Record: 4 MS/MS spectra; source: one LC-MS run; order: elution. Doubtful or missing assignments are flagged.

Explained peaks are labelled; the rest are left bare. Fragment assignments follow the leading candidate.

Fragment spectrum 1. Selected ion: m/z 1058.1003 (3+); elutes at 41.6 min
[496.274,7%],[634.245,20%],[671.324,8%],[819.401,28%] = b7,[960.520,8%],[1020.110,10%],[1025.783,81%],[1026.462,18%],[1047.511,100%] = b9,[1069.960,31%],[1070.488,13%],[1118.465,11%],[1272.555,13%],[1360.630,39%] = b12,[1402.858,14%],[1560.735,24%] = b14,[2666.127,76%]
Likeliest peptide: REFITGDVEPTDAESEWHS[Phospho]ENEEEEK
How sure: toss-up
Close rivals: REFITGDVEPTDAES[Phospho]EWHSENEEEEK - long shot
These differ only in where the modification sits.

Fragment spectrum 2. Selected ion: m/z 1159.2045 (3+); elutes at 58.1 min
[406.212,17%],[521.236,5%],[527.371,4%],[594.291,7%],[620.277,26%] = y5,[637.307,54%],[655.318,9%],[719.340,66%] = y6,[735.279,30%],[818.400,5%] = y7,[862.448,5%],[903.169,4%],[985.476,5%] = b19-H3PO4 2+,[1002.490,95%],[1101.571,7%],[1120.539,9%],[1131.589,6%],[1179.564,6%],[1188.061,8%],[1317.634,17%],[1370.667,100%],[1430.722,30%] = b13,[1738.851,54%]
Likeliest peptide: KEPLYVGVDDDKANAT[Phospho]VDGLEQGYVVC[Carbamidomethyl]PSEK
How sure: long shot
Close rivals: KEPLYVGVDDDKANATVDGLEQGY[Phospho]VVC[Carbamidomethyl]PSEK - long shot; KEPLY[Phospho]VGVDDDKANATVDGLEQGYVVC[Carbamidomethyl]PSEK - long shot
These differ only in where the modification sits.

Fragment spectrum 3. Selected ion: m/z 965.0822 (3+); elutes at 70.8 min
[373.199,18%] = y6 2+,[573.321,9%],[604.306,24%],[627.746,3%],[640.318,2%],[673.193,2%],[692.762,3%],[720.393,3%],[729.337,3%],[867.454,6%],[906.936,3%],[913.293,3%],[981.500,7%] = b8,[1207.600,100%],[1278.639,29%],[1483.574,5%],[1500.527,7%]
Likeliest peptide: FKPAYNPYTEPS[Phospho]MEVFS[Phospho]YHQGLK
How sure: long shot
Close rivals: FKPAYNPYT[Phospho]EPSMEVFS[Phospho]YHQGLK - long shot; FKPAYNPYTEPSMEVFS[Phospho]Y[Phospho]HQGLK - long shot; FKPAYNPYT[Phospho]EPS[Phospho]MEVFSYHQGLK - long shot
These differ only in where the modification sits.

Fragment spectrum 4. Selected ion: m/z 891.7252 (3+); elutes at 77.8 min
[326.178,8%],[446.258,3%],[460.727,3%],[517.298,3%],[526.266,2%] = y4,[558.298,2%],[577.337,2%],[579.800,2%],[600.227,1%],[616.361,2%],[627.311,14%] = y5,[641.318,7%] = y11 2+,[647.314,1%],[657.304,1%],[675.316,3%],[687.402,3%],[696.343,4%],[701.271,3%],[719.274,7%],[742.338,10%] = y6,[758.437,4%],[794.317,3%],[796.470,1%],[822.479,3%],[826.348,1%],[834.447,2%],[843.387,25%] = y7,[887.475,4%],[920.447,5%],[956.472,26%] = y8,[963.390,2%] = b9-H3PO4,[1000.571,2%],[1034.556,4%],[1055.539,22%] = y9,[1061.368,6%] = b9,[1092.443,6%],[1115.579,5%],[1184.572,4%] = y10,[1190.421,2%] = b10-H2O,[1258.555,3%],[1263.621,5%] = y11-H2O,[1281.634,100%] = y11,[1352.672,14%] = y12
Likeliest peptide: TSTFC[Carbamidomethyl]GT[Phospho]PEFLAPEVLTDTSYTR
How sure: toss-up
Close rivals: TS[Phospho]TFC[Carbamidomethyl]GTPEFLAPEVLTDTSYTR - long shot; TST[Phospho]FC[Carbamidomethyl]GTPEFLAPEVLTDTSYTR - long shot; T[Phospho]STFC[Carbamidomethyl]GTPEFLAPEVLTDTSYTR - long shot
These differ only in where the modification sits.

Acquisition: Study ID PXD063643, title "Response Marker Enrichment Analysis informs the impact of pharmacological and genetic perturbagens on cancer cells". Species of origin: Homo sapiens. Sample conditions: strain: HL-60; material: acute myeloid leukaemia cell line cells; health: acute myeloid leukaemia; extract: phosphopeptide enrichment (TiO2). Protease: trypsin. Acquired on Q Exactive.